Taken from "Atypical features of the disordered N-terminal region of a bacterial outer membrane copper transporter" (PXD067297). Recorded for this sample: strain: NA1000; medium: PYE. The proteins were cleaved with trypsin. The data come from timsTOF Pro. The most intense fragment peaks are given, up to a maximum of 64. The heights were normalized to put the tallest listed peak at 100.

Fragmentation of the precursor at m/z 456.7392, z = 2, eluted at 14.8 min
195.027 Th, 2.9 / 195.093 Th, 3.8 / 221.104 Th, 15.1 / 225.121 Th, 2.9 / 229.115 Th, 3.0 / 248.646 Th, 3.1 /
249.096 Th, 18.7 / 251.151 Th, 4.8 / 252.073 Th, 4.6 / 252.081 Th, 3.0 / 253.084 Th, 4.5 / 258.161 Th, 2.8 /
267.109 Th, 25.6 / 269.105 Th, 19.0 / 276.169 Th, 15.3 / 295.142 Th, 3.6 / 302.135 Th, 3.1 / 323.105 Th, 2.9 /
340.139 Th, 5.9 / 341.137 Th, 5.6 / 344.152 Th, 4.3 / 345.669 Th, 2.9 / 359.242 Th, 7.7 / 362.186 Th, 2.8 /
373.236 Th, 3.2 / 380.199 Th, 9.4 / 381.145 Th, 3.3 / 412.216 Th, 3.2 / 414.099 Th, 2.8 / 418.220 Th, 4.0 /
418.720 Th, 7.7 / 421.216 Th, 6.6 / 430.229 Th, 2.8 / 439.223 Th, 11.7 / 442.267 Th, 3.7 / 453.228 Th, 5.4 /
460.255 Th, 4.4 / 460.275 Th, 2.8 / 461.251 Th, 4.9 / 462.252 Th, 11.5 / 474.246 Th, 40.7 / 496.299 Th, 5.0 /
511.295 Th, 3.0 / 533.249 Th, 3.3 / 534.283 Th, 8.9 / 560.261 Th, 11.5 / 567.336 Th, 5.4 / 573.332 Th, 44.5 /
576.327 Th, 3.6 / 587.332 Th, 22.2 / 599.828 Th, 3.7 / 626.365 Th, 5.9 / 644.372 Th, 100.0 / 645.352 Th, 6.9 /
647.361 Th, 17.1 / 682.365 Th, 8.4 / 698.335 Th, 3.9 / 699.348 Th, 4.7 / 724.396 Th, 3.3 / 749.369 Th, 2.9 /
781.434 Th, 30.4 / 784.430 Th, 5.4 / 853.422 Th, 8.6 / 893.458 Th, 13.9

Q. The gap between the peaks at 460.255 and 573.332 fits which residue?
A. The distance between the peaks is 113.077, which fits the residue mass of leucine or isoleucine (L/I), 113.084.

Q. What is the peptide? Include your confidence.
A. MHALVGER
Estimated probability: 98%

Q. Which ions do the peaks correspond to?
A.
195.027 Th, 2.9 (?) / 195.093 Th, 3.8 (?) / 221.104 Th, 15.1 (?) / 225.121 Th, 2.9 (?) / 229.115 Th, 3.0 (?) / 248.646 Th, 3.1 (?) /
249.096 Th, 18.7 (?) / 251.151 Th, 4.8 (?) / 252.073 Th, 4.6 (?) / 252.081 Th, 3.0 (?) / 253.084 Th, 4.5 (?) / 258.161 Th, 2.8 (?) /
267.109 Th, 25.6 (?) / 269.105 Th, 19.0 (b2+) / 276.169 Th, 15.3 (?) / 295.142 Th, 3.6 (?) / 302.135 Th, 3.1 (?) / 323.105 Th, 2.9 (?) /
340.139 Th, 5.9 (b3+) / 341.137 Th, 5.6 (?) / 344.152 Th, 4.3 (y3-NH3+) / 345.669 Th, 2.9 (?) / 359.242 Th, 7.7 (?) / 362.186 Th, 2.8 (?) /
373.236 Th, 3.2 (?) / 380.199 Th, 9.4 (?) / 381.145 Th, 3.3 (?) / 412.216 Th, 3.2 (?) / 414.099 Th, 2.8 (?) / 418.220 Th, 4.0 (?) /
418.720 Th, 7.7 (?) / 421.216 Th, 6.6 (?) / 430.229 Th, 2.8 (?) / 439.223 Th, 11.7 (?) / 442.267 Th, 3.7 (?) / 453.228 Th, 5.4 (b4+) /
460.255 Th, 4.4 (y4+) / 460.275 Th, 2.8 (?) / 461.251 Th, 4.9 (?) / 462.252 Th, 11.5 (?) / 474.246 Th, 40.7 (?) / 496.299 Th, 5.0 (?) /
511.295 Th, 3.0 (?) / 533.249 Th, 3.3 (?) / 534.283 Th, 8.9 (b5-H2O+) / 560.261 Th, 11.5 (?) / 567.336 Th, 5.4 (?) / 573.332 Th, 44.5 (y5+) /
576.327 Th, 3.6 (?) / 587.332 Th, 22.2 (?) / 599.828 Th, 3.7 (?) / 626.365 Th, 5.9 (y6-H2O+) / 644.372 Th, 100.0 (y6+) / 645.352 Th, 6.9 (?) /
647.361 Th, 17.1 (?) / 682.365 Th, 8.4 (?) / 698.335 Th, 3.9 (?) / 699.348 Th, 4.7 (?) / 724.396 Th, 3.3 (?) / 749.369 Th, 2.9 (?) /
781.434 Th, 30.4 (y7+) / 784.430 Th, 5.4 (?) / 853.422 Th, 8.6 (?) / 893.458 Th, 13.9 (?)

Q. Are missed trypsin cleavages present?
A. The peptide contains none.

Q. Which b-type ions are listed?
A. b2, b3 and b4.

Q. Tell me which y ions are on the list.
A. y4, y5, y6 and y7.